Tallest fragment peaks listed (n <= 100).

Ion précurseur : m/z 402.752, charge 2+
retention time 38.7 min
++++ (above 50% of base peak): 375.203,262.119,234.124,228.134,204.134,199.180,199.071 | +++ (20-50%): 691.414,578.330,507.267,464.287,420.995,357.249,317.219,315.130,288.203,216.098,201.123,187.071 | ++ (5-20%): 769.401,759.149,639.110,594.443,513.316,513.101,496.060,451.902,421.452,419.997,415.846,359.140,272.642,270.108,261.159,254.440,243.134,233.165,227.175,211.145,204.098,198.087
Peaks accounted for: a2 = 199.180; y2 = 204.134; b2 = 227.175; y3 = 317.219; internal-INF = 375.203; y4 = 464.287; y5 = 578.330; y6 = 691.414
Leading candidate: IINFIGK, probability 0.99
Modifications: none; Chemical formula: C39H65N9O9; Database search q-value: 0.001; Protein: Methionine--tRNA ligase (metG, P59077); Residues: 295-301; Taxon: Chlorobaculum tepidum; Observed mass: 803.489 Da; Residues whose order the peaks leave open: G6-K7

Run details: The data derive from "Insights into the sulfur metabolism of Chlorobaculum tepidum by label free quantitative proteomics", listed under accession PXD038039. Sample origin: Chlorobaculum tepidum TLS. Experimental condition: material: extracellular sulfur globules; time: 40 hours post incubation. The protease used was trypsin. Fragmentation was done with HCD.